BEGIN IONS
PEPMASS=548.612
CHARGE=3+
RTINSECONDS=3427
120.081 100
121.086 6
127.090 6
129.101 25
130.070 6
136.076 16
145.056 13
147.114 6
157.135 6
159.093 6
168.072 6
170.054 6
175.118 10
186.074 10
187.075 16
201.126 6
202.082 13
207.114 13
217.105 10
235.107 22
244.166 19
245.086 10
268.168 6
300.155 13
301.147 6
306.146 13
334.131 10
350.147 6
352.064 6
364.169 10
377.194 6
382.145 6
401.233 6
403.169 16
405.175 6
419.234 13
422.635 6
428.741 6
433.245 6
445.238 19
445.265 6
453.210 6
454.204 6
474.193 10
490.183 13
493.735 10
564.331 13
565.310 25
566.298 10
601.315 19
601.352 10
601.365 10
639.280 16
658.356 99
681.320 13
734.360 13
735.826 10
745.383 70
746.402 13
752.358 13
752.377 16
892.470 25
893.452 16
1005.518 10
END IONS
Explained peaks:
120.081,immonium F
121.086,immonium F iso1
129.101,y1-H2O
147.114,y1
187.075,b2
202.082,int SN
207.114,int FS-CO
235.107,int FS
244.166,y2
306.146,a3
445.238,y4
639.280,b6
658.356,y7
734.360,b7-H2O
745.383,y8
752.358,b7
892.470,y9
1005.518,y10
Candidate: ADFSFALFSGGVSNPK
Probability correct: 99%
Intensity explained: 53%
Bonds covered: 8 of 15
Measured neutral mass: 1642.814 Da
Order not fixed by the main ion series: A1-D2, F3-A6, G10-V12, S13-N14

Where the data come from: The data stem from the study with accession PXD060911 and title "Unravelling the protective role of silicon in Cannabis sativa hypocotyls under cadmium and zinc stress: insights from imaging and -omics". The sample was sourced from Cannabis sativa. Sample conditions: material: hypocotyl; treatment: cadmium + silicon. The protein sample was treated with trypsin for digestion. Mass spectrometer TripleTOF 6600, fragmentation CID.